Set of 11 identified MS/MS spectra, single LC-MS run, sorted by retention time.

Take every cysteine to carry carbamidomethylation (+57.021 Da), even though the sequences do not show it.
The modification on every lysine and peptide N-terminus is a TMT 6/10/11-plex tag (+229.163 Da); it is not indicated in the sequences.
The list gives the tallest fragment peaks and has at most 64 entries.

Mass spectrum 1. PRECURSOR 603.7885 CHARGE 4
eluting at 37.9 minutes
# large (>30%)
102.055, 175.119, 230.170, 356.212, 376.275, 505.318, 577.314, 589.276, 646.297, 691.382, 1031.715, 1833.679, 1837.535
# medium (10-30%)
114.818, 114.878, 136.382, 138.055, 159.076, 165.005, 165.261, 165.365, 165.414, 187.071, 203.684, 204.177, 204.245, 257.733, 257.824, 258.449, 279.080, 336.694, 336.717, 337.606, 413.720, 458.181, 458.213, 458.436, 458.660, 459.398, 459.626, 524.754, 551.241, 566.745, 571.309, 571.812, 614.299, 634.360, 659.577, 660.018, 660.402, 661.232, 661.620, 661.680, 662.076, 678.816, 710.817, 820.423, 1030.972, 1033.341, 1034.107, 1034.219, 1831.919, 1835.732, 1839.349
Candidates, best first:
1) RM(ox)QNDSAENETAEGEEK (near certain, 99%)
Molecular formula: C90[13C]8H160N26[15N]2O40S; Bond coverage: 9 of 16; Protein's organism: Mus musculus
Labelled peaks: 376.28 y1, 505.32 y2, 634.36 y3, 691.38 y4, 820.42 y5, 524.75 b7^2, 589.28 b8^2, 646.30 b9^2, 710.82 b10^2, 102.06 imm. E, 230.17 tag ion

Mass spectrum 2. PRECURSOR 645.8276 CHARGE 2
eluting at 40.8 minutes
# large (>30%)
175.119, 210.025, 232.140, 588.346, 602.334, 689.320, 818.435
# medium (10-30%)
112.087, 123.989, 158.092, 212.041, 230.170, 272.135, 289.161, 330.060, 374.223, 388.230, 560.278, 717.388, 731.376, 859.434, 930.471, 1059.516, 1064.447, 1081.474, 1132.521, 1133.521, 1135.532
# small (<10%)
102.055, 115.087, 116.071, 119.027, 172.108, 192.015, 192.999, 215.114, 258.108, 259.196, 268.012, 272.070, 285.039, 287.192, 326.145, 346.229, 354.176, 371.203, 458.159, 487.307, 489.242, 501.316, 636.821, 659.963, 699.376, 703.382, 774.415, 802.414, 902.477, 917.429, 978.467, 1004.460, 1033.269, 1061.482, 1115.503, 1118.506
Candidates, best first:
1) GSLDEAGAEGR (near certain, 99%)
Molecular formula: C49[13C]4H88N15[15N]O21; Bond coverage: 10 of 10; Protein's organism: Mus musculus
Labelled peaks: 175.12 y1, 232.14 y2, 489.24 y5, 560.28 y6, 689.32 y7, 917.43 y9, 1004.46 y10, 287.19 b1, 374.22 b2, 487.31 b3, 602.33 b4, 731.38 b5, 802.41 b6, 859.43 b7, 930.47 b8, 1059.52 b9, 158.09 y1-17, 215.11 y2-17, 259.20 a1, 346.23 a2, 703.38 a5, 774.42 a6, 902.48 a8, 636.82 parent-18^2, 258.11 internal EAG, 102.06 imm. E, 112.09 imm. R-17, 230.17 tag ion

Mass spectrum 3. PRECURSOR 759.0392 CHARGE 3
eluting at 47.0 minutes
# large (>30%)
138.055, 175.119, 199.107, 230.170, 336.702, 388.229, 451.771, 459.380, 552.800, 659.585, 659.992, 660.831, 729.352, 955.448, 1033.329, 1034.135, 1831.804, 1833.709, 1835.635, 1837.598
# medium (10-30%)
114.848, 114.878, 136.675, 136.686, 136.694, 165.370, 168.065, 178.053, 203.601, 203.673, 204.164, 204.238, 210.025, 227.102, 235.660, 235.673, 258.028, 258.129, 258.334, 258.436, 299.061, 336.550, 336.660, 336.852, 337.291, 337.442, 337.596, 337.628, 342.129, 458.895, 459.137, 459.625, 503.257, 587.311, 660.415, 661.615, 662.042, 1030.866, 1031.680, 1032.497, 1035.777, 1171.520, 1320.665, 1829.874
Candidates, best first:
1) KAEDSDSEPEPEDNVR (very likely, 90%)
Molecular formula: C88[13C]8H153N23[15N]2O38; Bond coverage: 7 of 15; Protein's organism: Mus musculus
Labelled peaks: 175.12 y1, 388.23 y3, 503.26 y4, 729.35 y6, 955.45 y8, 1171.52 y10, 451.77 b4^2, 552.80 b6^2, 1320.67 b8, 660.83 b8^2, 587.31 b7-18^2, 342.13 internal PED, 230.17 tag ion

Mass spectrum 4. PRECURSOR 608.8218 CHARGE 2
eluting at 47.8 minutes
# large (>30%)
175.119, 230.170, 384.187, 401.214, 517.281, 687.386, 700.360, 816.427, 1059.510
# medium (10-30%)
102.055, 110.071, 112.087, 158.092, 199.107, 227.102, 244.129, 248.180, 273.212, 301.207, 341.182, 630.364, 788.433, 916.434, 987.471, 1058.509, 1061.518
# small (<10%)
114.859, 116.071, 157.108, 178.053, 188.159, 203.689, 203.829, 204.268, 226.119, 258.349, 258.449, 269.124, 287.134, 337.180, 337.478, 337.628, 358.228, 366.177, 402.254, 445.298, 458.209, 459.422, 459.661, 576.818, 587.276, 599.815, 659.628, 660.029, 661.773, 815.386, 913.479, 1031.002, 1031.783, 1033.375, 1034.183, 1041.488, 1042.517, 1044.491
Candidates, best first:
1) ATDLGEPER (near certain, 99%)
Molecular formula: C48[13C]4H86N13[15N]O19; Bond coverage: 8 of 8; Protein's organism: Mus musculus
Labelled peaks: 175.12 y1, 401.21 y3, 587.28 y5, 700.36 y6, 815.39 y7, 916.43 y8, 301.21 b1, 402.25 b2, 517.28 b3, 630.36 b4, 687.39 b5, 816.43 b6, 913.48 b7, 1042.52 b8, 157.11 y1-18, 158.09 y1-17, 287.13 y2-17, 384.19 y3-17, 273.21 a1, 788.43 a6, 599.82 parent-18^2, 199.11 internal EP-28, 227.10 internal EP, 102.06 imm. E, 112.09 imm. R-17, 230.17 tag ion

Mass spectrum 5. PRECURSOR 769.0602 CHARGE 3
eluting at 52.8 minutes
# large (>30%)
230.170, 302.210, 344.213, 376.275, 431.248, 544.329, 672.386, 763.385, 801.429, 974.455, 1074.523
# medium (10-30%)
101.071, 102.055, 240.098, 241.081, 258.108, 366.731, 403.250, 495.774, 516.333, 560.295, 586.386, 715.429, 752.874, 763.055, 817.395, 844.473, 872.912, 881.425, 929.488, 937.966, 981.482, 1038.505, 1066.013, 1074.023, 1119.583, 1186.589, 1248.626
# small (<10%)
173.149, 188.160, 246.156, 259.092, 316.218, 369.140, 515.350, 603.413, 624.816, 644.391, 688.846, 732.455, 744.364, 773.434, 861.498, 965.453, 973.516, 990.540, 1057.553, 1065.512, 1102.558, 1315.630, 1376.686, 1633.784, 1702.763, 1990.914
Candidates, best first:
1) NSLQEQQEEEEEARK (near certain, 99%)
Molecular formula: C89[13C]8H159N25[15N]2O37; Bond coverage: 13 of 14; Protein's organism: Mus musculus
Labelled peaks: 376.28 y1, 603.41 y3, 302.21 y3^2, 732.46 y4, 366.73 y4^2, 861.50 y5, 990.54 y6, 495.77 y6^2, 1119.58 y7, 560.30 y7^2, 1248.63 y8, 624.82 y8^2, 1376.69 y9, 688.85 y9^2, 752.87 y10^2, 1633.78 y11, 817.40 y11^2, 881.43 y12^2, 937.97 y13^2, 981.48 y14^2, 344.21 b1, 431.25 b2, 544.33 b3, 672.39 b4, 801.43 b5, 929.49 b6, 1057.55 b7, 1186.59 b8, 1315.63 b9, 1702.76 b12, 965.45 b14^2, 515.35 y2-17, 586.39 y3-17, 715.43 y4-17, 844.47 y5-17, 973.52 y6-17, 1102.56 y7-17, 744.36 y10-17^2, 872.91 y12-17^2, 316.22 a1, 403.25 a2, 516.33 a3, 644.39 a4, 773.43 a5, 763.06 parent-18^3, 763.39 parent-17^3, 240.10 internal QE-18, 241.08 internal EE-18, 258.11 internal QE, 259.09 internal EE, 101.07 imm. Q, 102.06 imm. E, 230.17 tag ion

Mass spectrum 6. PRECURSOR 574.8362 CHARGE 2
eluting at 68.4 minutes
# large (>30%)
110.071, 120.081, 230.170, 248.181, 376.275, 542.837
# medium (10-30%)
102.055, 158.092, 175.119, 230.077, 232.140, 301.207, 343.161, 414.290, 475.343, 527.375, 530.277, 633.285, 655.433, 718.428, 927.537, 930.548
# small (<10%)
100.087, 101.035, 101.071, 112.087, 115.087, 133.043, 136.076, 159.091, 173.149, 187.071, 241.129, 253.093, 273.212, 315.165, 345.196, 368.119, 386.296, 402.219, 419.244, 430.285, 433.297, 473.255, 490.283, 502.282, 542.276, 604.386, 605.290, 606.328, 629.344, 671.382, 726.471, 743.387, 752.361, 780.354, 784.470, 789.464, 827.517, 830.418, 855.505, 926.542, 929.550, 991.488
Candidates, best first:
1) AILQATM(ox)R (very likely, 90%)
Molecular formula: C46[13C]4H90N13[15N]O14S; Bond coverage: 7 of 7; Protein's organism: Mus musculus
Labelled peaks: 175.12 y1, 301.21 b1, 414.29 b2, 527.38 b3, 655.43 b4, 726.47 b5, 827.52 b6, 158.09 y1-17, 671.38 y6-64, 784.47 y7-64, 273.21 a1, 386.30 a2, 542.84 parent-64^2, 101.07 imm. Q, 112.09 imm. R-17, 230.17 tag ion

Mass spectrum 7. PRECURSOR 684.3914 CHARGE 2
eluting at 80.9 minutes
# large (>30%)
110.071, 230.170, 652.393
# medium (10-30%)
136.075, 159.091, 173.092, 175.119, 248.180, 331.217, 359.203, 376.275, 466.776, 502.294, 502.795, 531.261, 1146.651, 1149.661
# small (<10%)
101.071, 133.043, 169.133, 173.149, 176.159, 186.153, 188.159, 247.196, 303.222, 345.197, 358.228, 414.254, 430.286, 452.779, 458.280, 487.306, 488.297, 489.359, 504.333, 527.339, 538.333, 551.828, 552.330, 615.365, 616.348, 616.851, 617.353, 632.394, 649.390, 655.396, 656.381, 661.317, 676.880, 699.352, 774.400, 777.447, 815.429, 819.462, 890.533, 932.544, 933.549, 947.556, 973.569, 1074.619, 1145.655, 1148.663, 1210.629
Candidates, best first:
1) TM(ox)LQCLK (very likely, 90%)
Molecular formula: C53[13C]8H108N12[15N]2O16S2; Bond coverage: 6 of 6; Protein's organism: Mus musculus
Labelled peaks: 376.28 y1, 489.36 y2, 649.39 y3, 777.45 y4, 890.53 y5, 331.22 b1, 973.57 y6-64, 414.25 b2-64, 527.34 b3-64, 655.40 b4-64, 815.43 b5-64, 303.22 a1, 652.39 parent-64^2, 101.07 imm. Q, 133.04 imm. C(cam), 230.17 tag ion

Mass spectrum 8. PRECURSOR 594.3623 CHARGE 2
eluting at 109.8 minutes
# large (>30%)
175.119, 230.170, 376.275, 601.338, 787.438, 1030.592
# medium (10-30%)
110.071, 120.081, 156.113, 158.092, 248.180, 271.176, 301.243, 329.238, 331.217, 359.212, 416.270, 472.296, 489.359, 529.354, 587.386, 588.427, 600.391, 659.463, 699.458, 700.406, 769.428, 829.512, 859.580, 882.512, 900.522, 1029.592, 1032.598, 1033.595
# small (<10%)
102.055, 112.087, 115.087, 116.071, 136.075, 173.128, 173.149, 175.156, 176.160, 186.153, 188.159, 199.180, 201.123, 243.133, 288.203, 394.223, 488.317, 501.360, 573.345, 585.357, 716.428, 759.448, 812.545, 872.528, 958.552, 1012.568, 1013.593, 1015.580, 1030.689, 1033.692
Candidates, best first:
1) ELEVSILR (near certain, 99%)
Molecular formula: C50[13C]4H95N12[15N]O16; Bond coverage: 7 of 7; Protein's organism: Mus musculus
Labelled peaks: 175.12 y1, 288.20 y2, 488.32 y4, 587.39 y5, 716.43 y6, 829.51 y7, 359.21 b1, 472.30 b2, 601.34 b3, 700.41 b4, 787.44 b5, 900.52 b6, 158.09 y1-17, 271.18 y2-17, 769.43 b5-18, 882.51 b6-18, 331.22 a1, 573.35 a3, 759.45 a5, 872.53 a6, 585.36 parent-18^2, 173.13 internal SI-28, 201.12 internal SI, 243.13 internal LE, 102.06 imm. E, 112.09 imm. R-17, 230.17 tag ion
Probable co-eluting peptide: VSIAVIK, 2+, precursor 594.41. Ions: 376.28 y1, 416.27 b2, 489.36 y2, 529.35 b3, 588.43 y3, 600.39 b4, 659.46 y4, 699.46 b5, 812.55 b6, 859.58 y6

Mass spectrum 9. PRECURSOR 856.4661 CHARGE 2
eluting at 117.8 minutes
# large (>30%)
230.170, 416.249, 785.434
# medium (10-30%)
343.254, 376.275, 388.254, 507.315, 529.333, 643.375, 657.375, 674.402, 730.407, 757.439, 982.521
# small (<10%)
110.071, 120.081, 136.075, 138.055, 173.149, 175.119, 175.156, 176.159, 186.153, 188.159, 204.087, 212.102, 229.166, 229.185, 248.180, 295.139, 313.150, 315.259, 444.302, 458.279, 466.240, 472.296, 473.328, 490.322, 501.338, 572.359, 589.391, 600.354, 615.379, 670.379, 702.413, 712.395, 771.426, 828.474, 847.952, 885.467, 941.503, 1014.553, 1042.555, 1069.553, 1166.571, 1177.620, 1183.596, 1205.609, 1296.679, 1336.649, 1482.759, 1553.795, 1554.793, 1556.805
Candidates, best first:
1) WLNSPNTYMK (near certain, 99%)
Molecular formula: C73[13C]8H124N16[15N]2O20S; Bond coverage: 9 of 9; Protein's organism: Mus musculus
Labelled peaks: 376.28 y1, 507.32 y2, 670.38 y3, 771.43 y4, 885.47 y5, 982.52 y6, 1069.55 y7, 1183.60 y8, 1296.68 y9, 416.25 b1, 529.33 b2, 643.38 b3, 730.41 b4, 941.50 b6, 1042.56 b7, 1205.61 b8, 1336.65 b9, 1166.57 y8-17, 712.40 b4-18, 388.25 a1, 501.34 a2, 615.38 a3, 702.41 a4, 1014.55 a7, 1177.62 a8, 847.95 parent-17^2, 295.14 internal PNT-18, 313.15 internal PNT, 136.08 imm. Y, 230.17 tag ion

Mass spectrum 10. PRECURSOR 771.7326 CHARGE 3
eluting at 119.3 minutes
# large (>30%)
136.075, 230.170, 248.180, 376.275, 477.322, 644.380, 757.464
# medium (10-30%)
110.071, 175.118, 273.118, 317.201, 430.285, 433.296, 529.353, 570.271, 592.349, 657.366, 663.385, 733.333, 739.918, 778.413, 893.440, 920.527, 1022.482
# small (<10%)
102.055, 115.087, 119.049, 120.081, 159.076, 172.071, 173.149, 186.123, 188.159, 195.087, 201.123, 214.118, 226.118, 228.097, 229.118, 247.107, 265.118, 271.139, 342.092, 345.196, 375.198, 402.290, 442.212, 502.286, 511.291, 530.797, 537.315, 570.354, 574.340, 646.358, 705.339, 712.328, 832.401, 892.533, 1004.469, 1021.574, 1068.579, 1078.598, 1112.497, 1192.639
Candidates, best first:
1) SIVDLYTGNVEDDADTK (near certain, 99%)
Molecular formula: C94[13C]8H163N21[15N]2O37; Bond coverage: 16 of 16; Protein's organism: Mus musculus
Labelled peaks: 376.28 y1, 477.32 y2, 592.35 y3, 663.39 y4, 778.41 y5, 893.44 y6, 1022.48 y7, 317.20 b1, 430.29 b2, 529.35 b3, 644.38 b4, 757.46 b5, 920.53 b6, 1021.57 b7, 1078.60 b8, 1192.64 b9, 574.34 y3-18, 646.36 y4-17, 1004.47 y7-18, 402.29 a2, 892.53 a6, 159.08 internal TG, 172.07 internal GN, 186.12 internal NV-28, 201.12 internal DL-28, 214.12 internal NV, 229.12 internal DL, 247.11 internal YT-18, 265.12 internal YT, 271.14 internal GNV, 273.12 internal TGN, 102.06 imm. E, 136.08 imm. Y, 230.17 tag ion

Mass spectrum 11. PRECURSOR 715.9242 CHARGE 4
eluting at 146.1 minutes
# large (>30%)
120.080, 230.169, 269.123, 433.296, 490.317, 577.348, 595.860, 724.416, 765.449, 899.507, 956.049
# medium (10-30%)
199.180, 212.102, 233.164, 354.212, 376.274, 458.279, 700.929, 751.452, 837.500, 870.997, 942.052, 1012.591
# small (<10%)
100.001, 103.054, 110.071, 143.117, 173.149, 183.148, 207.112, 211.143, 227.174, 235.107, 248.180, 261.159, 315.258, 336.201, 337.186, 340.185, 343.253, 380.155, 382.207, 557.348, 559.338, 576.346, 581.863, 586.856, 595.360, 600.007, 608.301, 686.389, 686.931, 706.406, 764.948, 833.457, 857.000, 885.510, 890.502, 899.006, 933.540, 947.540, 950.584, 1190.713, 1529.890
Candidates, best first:
1) LDVEFKPLEPNGILLFSGGK (near certain, 99%)
Molecular formula: C126[13C]12H221N26[15N]3O35; Bond coverage: 17 of 19; Protein's organism: Mus musculus
Labelled peaks: 376.27 y1, 433.30 y2, 490.32 y3, 577.35 y4, 724.42 y5, 837.50 y6, 950.58 y7, 343.25 b1, 458.28 b2, 557.35 b3, 686.39 b4, 833.46 b5, 1190.71 b6, 595.86 b6^2, 700.93 b8^2, 1529.89 b9, 765.45 b9^2, 871.00 b11^2, 899.51 b12^2, 956.05 b13^2, 1012.59 b14^2, 559.34 y4-18, 706.41 y5-18, 586.86 b6-18^2, 890.50 b12-18^2, 947.54 b13-17^2, 315.26 a1, 183.15 internal PL-28, 199.18 internal IL-28, 207.11 internal FS-28, 211.14 internal PL, 212.10 internal PN, 227.17 internal IL, 233.16 internal LF-28, 235.11 internal FS, 261.16 internal LF, 269.12 internal PNG, 340.19 internal PLE, 382.21 internal PNGI, 608.30 internal PLEPNG, 120.08 imm. F, 230.17 tag ion

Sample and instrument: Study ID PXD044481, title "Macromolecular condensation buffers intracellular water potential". Sample origin: Mus musculus. Primary mouse lung fibroblasts were adapted for two weeks to different temperatures and medium osmolarities to study proteome and phosphoproteome adaptation to changes in water potential. Ten samples (five conditions in duplicate) were TMT-labelled, pooled and fractionated. Protein cleavage by trypsin. Note that the data were acquired on Q Exactive with HCD fragmentation.